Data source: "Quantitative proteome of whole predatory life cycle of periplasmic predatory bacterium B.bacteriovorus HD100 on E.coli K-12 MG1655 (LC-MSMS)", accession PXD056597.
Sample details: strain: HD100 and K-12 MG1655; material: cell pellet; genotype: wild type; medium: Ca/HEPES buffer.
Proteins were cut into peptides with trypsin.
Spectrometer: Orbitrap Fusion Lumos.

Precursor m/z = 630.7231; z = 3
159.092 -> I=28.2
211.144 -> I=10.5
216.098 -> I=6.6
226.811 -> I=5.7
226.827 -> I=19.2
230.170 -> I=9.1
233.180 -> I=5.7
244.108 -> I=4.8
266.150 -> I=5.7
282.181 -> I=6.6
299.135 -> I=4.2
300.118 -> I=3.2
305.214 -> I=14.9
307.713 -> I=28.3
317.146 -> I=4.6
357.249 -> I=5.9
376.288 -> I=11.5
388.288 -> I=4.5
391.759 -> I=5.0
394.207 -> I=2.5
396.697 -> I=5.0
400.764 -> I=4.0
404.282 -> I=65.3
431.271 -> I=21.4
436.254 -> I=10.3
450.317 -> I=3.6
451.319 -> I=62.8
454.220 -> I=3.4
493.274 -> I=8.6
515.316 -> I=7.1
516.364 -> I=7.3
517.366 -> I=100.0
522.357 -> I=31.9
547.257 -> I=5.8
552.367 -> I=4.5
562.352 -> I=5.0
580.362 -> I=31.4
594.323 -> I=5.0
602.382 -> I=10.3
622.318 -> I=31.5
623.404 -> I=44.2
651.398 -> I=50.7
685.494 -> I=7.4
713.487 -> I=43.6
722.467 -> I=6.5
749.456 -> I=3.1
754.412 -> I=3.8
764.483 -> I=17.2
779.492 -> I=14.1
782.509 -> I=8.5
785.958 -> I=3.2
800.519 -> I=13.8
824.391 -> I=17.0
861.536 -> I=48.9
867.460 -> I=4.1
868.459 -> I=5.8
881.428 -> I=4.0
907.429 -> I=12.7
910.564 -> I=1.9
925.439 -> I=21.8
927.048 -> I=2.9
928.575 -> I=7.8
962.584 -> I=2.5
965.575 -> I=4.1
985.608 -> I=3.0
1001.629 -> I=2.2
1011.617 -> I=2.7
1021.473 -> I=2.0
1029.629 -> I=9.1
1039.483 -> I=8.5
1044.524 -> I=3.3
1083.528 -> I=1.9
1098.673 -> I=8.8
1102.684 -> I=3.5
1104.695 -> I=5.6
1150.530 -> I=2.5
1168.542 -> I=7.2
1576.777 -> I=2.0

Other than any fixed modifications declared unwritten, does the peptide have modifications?
Yes, the peptide is modified: a TMTpro tag on the N-terminus and a TMTpro tag on K12.

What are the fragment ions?
211.14 = LP internal | 216.10 = SQ internal | 282.18 = PLA internal | 299.14 = SQT-18 internal | 305.21 = whole tag | 317.15 = SQT internal | 376.29 = a1 | 404.28 = b1 | 431.27 = y5(2+) | 451.32 = y1 | 517.37 = b2 | 562.35 = y2-18 | 580.36 = y2 | 651.40 = y3 | 685.49 = a4 | 713.49 = b4 | 764.48 = y4 | 782.51 = b5-18 | 800.52 = b5 | 861.54 = y5 | 910.56 = b6-18 | 928.58 = b6 | 962.58 = y6 | 1001.63 = a7 | 1011.62 = b7-18 | 1029.63 = b7

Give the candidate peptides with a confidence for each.
[TMTpro]-VLPVSQTPLAEK[TMTpro] (99%)
Another precursor seems to contribute: [TMTpro]-M[Oxidation]GEWTWGVTAK[TMTpro]/3 at m/z 630.67, with 522.36 = y2 | 623.40 = y3 | 779.49 = y5 | 824.39 = b4 | 925.44 = b5 | 965.58 = y6 | 1168.54 = b7